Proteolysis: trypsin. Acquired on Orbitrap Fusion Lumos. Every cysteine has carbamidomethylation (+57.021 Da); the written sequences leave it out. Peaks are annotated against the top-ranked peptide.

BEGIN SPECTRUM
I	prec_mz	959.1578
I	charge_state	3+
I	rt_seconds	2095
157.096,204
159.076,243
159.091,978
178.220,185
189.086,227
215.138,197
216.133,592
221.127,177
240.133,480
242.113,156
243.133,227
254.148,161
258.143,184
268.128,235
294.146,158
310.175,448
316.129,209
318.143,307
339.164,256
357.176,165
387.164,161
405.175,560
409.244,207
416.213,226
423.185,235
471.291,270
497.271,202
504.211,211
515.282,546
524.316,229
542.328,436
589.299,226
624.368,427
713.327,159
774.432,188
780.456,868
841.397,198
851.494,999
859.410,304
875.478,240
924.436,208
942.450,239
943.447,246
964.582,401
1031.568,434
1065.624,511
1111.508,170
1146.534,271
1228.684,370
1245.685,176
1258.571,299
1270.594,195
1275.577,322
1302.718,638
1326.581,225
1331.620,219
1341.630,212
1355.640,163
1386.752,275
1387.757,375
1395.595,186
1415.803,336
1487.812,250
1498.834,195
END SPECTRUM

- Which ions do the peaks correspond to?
  310.175 [y2], 409.244 [y3], 624.368 [y5], 780.456 [y7], 851.494 [y8], 964.582 [y9], 1065.624 [y10], 1228.684 [y11], 1386.752 [y13], 1487.812 [y14], 159.076 [b2], 416.213 [b4], 515.282 [b5], 258.143 [b5(2+)], 859.410 [b8], 1146.534 [b10], 1275.577 [b11], 524.316 [y10-H2O(2+)], 497.271 [b5-H2O], 841.397 [b8-H2O], 942.450 [b9-H2O], 157.096 [internal-GV], 215.138 [internal-LT], 216.133 [internal-SK], 243.133 [internal-EL], 316.129 [internal-WE], 423.185 [internal-TGTY], 159.091 [immonium W], 943.447 [b9-H2O 13C], 1387.757 [y13 13C]

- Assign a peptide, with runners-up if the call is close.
  SAEKVNETTWELTGTYTIAGVSKVYK
Probability: 0.99

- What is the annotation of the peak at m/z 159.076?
  At m/z 159.076 the ion is b2, which denotes the first 2 residues (SA), charge 1+.

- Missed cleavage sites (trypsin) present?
  2: after K4 and K23.

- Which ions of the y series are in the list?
  y2, y3, y5, y7, y8, y9, y10, y11, y13 and y14.

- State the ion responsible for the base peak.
  The ion observed at m/z 851.494 is y8. It represents the last 8 residues (AGVSKVYK), charge 1+.